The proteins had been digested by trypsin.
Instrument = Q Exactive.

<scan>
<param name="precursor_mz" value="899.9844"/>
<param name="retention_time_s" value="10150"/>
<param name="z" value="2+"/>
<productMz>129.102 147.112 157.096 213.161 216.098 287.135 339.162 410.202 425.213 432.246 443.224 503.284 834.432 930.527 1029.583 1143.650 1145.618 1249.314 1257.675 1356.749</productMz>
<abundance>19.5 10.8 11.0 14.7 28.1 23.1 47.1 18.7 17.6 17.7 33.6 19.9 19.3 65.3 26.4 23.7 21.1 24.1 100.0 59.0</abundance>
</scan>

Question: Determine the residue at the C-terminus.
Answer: That is lysine (K).

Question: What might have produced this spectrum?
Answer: GVSQAVNNVNTVLADAVK, 99%

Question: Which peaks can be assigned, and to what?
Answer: 129.102 is a2 | 147.112 is y1 | 157.096 is b2 | 213.161 is internal VL | 216.098 is internal SQ | 287.135 is internal SQA | 425.213 is b5-18 | 432.246 is y4 | 443.224 is b5 | 503.284 is y5 | 930.527 is y9 | 1029.583 is y10 | 1143.650 is y11 | 1257.675 is y12 | 1356.749 is y13

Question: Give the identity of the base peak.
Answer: m/z 1257.675 represents y12, namely the last 12 residues (NNVNTVLADAVK), charge 1+.

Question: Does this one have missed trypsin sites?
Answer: None.

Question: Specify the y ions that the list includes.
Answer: y1, y4, y5, y9, y10, y11, y12 and y13.

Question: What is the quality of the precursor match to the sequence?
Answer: Error in ppm: -2.3 (calculated m/z 899.9865).